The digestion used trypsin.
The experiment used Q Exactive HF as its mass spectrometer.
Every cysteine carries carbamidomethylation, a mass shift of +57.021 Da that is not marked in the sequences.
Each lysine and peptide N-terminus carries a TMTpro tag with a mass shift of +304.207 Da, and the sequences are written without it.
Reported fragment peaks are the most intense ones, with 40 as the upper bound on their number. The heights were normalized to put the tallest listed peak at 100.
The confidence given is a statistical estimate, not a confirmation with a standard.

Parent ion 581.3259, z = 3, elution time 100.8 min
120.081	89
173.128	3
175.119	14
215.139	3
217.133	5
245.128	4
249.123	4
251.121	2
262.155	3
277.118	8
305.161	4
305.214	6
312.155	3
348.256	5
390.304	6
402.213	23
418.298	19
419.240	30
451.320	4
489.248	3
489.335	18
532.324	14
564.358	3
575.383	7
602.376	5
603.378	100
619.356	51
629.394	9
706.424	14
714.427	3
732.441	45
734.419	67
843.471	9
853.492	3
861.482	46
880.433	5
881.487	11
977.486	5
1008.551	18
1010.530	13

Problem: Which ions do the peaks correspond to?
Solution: 175.119 y1, 419.240 y3, 532.324 y4, 619.356 y5, 732.441 y6, 861.482 y7, 1008.551 y8, 418.298 b1, 489.335 b2, 603.378 b3, 734.419 b4, 881.487 b5, 1010.530 b6, 305.161 y2-17, 402.213 y3-17, 714.427 y6-18, 843.471 y7-18, 390.304 a1, 575.383 a3, 706.424 a4, 853.492 a5, 217.133 int(PF-28), 245.128 int(PF), 249.123 int(FE-28), 277.118 int(FE), 120.081 immonium F, 305.214 cleaved tag

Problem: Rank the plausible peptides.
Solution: IANMFELSLPFR, 99%

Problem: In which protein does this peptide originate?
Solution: Dedicator of cytokinesis 7 (Dock7, A0A8I6ACL2), residues 1169 to 1180; it is shared, with other genes numbering 1.

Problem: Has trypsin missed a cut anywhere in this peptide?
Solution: Zero missed sites.